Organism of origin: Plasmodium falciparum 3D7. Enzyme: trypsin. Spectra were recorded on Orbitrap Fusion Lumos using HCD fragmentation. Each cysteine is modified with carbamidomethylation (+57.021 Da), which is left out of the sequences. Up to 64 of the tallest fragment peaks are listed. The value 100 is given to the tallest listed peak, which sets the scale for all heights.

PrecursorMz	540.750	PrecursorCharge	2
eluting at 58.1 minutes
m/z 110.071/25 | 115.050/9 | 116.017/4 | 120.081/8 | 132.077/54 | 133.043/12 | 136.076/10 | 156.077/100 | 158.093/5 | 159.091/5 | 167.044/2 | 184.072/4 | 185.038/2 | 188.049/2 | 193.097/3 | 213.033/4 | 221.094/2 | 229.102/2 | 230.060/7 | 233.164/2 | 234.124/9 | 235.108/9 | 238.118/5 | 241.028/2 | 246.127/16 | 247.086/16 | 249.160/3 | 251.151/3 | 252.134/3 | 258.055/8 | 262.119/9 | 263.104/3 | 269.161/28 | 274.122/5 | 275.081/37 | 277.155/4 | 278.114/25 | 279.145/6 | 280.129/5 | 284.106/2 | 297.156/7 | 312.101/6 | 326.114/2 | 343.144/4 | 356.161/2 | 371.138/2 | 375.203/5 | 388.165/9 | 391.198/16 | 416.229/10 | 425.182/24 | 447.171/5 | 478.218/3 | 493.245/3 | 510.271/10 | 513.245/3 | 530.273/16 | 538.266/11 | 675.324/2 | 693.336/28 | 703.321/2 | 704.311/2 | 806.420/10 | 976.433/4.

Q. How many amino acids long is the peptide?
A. The peptide has 8 residues.

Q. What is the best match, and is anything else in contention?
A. NCLYNFIH - 99%

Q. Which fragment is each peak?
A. 110.071 (immonium H), 120.081 (immonium F), 133.043 (immonium C(cam)), 136.076 (immonium Y), 156.077 (y1), 234.124 (int(NF-CO)), 246.127 (int(CL-CO)), 247.086 (a2), 249.160 (int(LY-CO)), 251.151 (y2-H2O), 258.055 (b2-NH3), 262.119 (int(NF)), 269.161 (y2), 274.122 (int(CL)), 275.081 (b2), 277.155 (int(LY)), 278.114 (int(YN)), 371.138 (b3-NH3), 375.203 (int(NFI)), 388.165 (b3), 391.198 (int(LYN)), 416.229 (y3), 425.182 (int(YNF)), 513.245 (y4-NH3), 530.273 (y4), 538.266 (int(LYNF)), 693.336 (y5), 806.420 (y6)

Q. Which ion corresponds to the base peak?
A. Peak m/z 156.077 -> y1: the last residue (H), charge 1+.